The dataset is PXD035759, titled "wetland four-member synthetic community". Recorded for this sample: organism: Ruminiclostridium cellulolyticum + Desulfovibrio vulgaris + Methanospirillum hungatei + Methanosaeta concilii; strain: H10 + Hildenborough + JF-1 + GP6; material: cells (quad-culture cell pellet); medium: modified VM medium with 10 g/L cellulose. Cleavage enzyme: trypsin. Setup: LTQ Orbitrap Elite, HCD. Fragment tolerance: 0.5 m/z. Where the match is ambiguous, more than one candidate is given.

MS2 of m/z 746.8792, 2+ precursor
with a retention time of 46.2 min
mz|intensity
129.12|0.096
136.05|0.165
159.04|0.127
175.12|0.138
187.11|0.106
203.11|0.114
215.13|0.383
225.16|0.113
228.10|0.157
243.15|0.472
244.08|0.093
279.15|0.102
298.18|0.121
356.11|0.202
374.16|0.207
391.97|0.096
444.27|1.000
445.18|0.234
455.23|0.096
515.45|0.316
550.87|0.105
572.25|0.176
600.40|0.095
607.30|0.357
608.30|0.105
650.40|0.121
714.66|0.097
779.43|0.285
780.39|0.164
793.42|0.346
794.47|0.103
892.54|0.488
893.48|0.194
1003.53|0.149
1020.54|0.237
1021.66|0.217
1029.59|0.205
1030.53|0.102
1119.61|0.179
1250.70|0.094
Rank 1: ELMVQVWYPAEK [99%]
Mods: none
Monoisotopic mass: 1491.7432 Da
Precursor error: +0.4 ppm
Explained intensity: 66%
Backbone bonds with an ion: 7 of 11
Protein: Platelet-activating factor acetylhydrolase plasma/intracellular isoform II (Ccel_2227, B8I4R5)
Position in protein: 141-152
Measured neutral mass: 1491.744 Da
Residues the ladder does not order: E1-L2, P9-K12
Fragment matches:
- y4, 444.27
- y7, 892.54
- b2, 243.15
- a2, 215.13
- y5, 607.30
- y6, 793.42
- y8, 1020.54
- y4 M+1, 445.18
- b3, 374.16
- b3-H2O, 356.11
- y7 M+1, 893.48
- y9, 1119.61
- imm(Y), 136.05
- y8-NH3, 1003.53
- imm(W), 159.04
- b2-H2O, 225.16
- y5 M+1, 608.30
- y6 M+1, 794.47
- y1-H2O, 129.12
- b4-H2O, 455.23
- y10, 1250.70